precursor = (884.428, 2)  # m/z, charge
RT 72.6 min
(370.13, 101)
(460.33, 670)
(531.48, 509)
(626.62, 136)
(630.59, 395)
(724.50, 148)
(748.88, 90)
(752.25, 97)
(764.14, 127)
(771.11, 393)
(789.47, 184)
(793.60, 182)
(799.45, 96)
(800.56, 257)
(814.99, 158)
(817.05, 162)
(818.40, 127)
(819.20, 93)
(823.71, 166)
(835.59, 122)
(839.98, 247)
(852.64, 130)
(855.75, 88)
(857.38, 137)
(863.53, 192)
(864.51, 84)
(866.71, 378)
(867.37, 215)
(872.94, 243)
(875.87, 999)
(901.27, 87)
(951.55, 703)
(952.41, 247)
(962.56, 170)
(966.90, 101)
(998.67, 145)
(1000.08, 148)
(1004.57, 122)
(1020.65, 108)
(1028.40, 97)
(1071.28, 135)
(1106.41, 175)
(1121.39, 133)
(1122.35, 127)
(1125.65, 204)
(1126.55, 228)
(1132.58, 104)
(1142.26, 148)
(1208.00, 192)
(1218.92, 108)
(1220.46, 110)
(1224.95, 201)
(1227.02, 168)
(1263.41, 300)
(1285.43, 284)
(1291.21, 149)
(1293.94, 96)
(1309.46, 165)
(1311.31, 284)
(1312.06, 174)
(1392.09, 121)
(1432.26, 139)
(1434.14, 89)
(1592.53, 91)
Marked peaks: {"460.33": "y4", "531.48": "y5", "630.59": "y6", "793.60": "y7", "951.55": "y9", "1125.65": "y10", "771.11": "y14++", "799.45": "b7-H2O", "800.56": "b7-NH3", "857.38": "b8-NH3", "789.47": "a7", "875.87": "precursor-H2O++", "952.41": "y9 M+1"}
Top hit: LNGGDWC[Propionamide]GTYVATIAR, 90%
Mods: propionamide on C7; Share of listed intensity explained: 39%; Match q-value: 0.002; Neutral mass: 1766.841 Da

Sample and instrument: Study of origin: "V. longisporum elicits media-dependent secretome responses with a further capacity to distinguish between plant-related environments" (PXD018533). Organism of origin: Verticillium longisporum. Experimental condition: strain: Vl43; material: culture supernatant (exoproteome); medium: simulated xylem medium; time: 4 days in test medium after 4 days pre-culture. The digesting enzyme was trypsin. Instrument used: LTQ Orbitrap Velos. Fragmentation used: CID. Expect fragment mass errors of up to 0.5 m/z.